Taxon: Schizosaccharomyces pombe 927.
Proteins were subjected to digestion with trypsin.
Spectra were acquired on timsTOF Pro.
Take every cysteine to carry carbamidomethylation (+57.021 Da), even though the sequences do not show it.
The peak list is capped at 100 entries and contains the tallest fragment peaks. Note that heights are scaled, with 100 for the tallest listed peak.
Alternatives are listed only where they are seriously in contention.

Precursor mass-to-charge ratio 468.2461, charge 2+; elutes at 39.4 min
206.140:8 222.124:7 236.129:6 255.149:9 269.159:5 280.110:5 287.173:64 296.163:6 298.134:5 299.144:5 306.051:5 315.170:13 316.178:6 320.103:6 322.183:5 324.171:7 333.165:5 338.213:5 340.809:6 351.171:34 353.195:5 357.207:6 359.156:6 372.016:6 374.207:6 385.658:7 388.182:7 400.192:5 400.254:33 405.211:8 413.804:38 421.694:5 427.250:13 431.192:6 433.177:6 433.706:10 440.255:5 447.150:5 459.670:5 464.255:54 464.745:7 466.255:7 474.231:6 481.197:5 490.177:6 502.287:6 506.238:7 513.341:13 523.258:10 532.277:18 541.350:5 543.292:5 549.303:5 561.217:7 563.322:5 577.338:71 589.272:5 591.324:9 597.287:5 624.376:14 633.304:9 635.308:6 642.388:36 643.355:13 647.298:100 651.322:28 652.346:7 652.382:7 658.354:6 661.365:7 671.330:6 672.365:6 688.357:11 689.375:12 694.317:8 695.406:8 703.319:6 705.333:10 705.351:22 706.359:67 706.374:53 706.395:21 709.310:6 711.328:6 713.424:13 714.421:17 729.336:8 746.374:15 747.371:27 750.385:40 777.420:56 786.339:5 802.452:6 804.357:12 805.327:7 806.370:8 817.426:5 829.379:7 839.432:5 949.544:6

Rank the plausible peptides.
GTAELIM[Oxidation]GK
Confidence in the match: almost certain, 99%

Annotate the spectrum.
- y3, 351.171
- y4, 464.255
- y5, 577.338
- y6, 706.374
- y7, 777.420
- b4, 359.156
- y3-CH4SO, 287.173
- y4-CH4SO, 400.254
- y5-CH4SO, 513.341
- y6-CH4SO, 642.388
- y7-CH4SO, 713.424

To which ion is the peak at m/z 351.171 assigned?
That's y3 at m/z 351.171, in other words the last 3 residues (MGK), charge 1+.

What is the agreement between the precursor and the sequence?
With a calculated m/z of 468.2470, the error comes to -1.8 ppm.